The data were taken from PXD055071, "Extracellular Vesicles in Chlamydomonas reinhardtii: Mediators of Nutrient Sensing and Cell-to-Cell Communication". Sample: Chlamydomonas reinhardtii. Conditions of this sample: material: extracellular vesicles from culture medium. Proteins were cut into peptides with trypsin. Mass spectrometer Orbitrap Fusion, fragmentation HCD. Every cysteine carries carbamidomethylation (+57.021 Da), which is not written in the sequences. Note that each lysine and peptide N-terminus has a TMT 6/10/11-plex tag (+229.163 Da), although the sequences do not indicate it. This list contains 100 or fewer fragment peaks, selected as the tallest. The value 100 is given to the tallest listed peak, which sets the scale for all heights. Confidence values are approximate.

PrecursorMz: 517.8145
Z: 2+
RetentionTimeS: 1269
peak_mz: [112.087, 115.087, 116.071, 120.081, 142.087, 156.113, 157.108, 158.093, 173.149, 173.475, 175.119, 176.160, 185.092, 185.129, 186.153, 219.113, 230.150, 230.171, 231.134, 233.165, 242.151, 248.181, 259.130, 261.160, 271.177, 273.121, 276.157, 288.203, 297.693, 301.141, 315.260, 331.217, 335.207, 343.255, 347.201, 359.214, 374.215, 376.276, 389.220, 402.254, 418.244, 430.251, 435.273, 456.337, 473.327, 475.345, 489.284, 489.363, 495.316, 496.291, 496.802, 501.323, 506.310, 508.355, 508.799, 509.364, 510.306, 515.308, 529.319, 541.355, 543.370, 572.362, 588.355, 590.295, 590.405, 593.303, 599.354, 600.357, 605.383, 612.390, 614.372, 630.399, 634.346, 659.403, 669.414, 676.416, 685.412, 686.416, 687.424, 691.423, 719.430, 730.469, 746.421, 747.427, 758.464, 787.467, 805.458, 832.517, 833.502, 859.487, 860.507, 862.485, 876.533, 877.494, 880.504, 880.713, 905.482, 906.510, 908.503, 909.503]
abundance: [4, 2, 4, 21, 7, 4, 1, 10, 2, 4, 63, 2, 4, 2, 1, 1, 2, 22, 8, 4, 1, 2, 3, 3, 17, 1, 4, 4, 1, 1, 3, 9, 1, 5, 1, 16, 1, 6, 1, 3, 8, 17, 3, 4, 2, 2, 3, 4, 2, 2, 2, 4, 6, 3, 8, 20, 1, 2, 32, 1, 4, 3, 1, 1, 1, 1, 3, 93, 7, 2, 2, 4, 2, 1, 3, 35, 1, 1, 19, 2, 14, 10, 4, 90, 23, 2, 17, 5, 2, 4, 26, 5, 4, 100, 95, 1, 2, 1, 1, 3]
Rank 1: EAVAFLR, 99%
PTMs: only the fixed ones
Elemental formula: C45[13C]4H80N11[15N]O12
Monoisotopic mass: 1033.6123 Da
Precursor mass error: +2.1 ppm
Explained intensity: 54%
Cleavages seen: 6 of 6
Protein match: Uncharacterized protein (CHLRE_17g703750v5, A0A2K3CP38)
Position in protein: 226-232
Protein's organism: Chlamydomonas reinhardtii
Neutral mass: 1033.614 Da
Order not shown by the fragments: none
Explained peaks: y1 at 175.119, y2 at 288.203, y3 at 435.273, y4 at 506.310, y5 at 605.383, y6 at 676.416, b1 at 359.214, b2 at 430.251, b3 at 529.319, b4 at 600.357, b5 at 747.427, b6 at 860.507, y1-H2O at 157.108, y1-NH3 at 158.093, y2-NH3 at 271.177, y3-NH3 at 418.244, y4-NH3 at 489.284, y5-NH3 at 588.355, a1 at 331.217, a2 at 402.254, a3 at 501.323, a4 at 572.362, a5 at 719.430, a6 at 832.517, int(AF) at 219.113, int(FL-CO) at 233.165, int(AVA) at 242.151, int(FL) at 261.160, int(AVAF) at 389.220, imm R-NH3 at 112.087, imm F at 120.081, intact tag at 230.171